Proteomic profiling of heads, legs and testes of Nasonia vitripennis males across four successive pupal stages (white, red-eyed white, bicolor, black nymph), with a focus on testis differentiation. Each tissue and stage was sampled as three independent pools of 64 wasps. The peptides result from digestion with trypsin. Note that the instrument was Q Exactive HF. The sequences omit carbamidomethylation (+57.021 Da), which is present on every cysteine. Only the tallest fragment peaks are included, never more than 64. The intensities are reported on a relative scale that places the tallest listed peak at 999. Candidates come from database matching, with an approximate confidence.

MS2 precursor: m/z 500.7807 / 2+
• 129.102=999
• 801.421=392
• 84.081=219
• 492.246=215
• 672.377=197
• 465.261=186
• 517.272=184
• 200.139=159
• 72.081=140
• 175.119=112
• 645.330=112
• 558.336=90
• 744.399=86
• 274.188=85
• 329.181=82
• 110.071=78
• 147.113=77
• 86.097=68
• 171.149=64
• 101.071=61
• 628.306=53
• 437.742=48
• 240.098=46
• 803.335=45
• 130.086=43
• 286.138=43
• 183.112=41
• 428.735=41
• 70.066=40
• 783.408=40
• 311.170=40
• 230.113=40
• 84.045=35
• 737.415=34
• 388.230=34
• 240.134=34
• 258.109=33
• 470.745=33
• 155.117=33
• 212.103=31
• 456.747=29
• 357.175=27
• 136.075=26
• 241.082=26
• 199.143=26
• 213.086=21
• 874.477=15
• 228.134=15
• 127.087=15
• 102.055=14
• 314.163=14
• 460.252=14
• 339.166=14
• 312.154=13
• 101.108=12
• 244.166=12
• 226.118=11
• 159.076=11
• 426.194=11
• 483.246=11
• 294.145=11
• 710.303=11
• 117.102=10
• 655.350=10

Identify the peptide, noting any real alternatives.
AKENGLNVR
Chance of being right: 99%

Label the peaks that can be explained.
72.08: imm(V)
84.05: imm(E-H2O)
84.08: imm(K-NH3)
86.10: imm(L/I)
101.11: imm(K)
102.06: imm(E)
175.12: y1
183.11: b2-NH3
200.14: b2
274.19: y2
311.17: b3-H2O
312.15: b3-NH3
329.18: b3
388.23: y3
426.19: b4-NH3
456.75: y8-NH3^2
465.26: y8^2
558.34: y5
655.35: y6-NH3
672.38: y6
783.41: y7-H2O
801.42: y7